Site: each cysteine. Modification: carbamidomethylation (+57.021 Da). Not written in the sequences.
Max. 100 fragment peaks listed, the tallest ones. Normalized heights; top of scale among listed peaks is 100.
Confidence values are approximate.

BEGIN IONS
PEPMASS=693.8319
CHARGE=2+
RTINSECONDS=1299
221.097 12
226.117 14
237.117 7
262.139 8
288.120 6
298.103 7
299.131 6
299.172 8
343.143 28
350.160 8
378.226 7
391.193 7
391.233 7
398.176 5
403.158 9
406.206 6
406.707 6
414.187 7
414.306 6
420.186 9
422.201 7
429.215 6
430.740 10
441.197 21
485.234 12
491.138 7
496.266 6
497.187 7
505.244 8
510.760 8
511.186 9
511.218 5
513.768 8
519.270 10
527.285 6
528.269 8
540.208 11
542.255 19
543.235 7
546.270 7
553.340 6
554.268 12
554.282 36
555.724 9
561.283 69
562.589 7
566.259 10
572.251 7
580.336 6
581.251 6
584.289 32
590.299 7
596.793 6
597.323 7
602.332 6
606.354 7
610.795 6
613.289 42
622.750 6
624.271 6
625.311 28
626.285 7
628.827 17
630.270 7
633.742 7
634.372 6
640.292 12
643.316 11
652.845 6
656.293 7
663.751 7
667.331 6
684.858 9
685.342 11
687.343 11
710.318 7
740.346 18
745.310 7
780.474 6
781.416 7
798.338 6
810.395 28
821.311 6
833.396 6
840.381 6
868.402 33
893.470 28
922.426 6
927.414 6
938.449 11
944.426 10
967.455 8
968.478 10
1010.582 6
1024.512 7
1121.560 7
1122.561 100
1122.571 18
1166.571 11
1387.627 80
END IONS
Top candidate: LDPDIANEVAQAM
Estimated confidence: 0.65
Runners-up: none in contention
Observed mass: 1385.649 Da
Explained peaks: 221.10: y2 | 403.16: y4-NH3 | 420.19: y4 | 441.20: b4 | 554.28: b5 | 597.32: a6 | 625.31: b6 | 745.31: y7-NH3 | 833.40: y8 | 868.40: b8 | 967.46: b9 | 1166.57: b11

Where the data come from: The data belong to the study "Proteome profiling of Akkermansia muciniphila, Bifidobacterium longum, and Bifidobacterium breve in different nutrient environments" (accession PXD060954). The sample was prepared from Akkermansia muciniphila ATCC BAA-835. Recorded for this sample: strain: ATCC BAA-835; treatment: monoculture; medium: BHI base medium; material: cell pellet; time: 24 h. The proteins were cleaved with trypsin. Instrument: timsTOF Pro.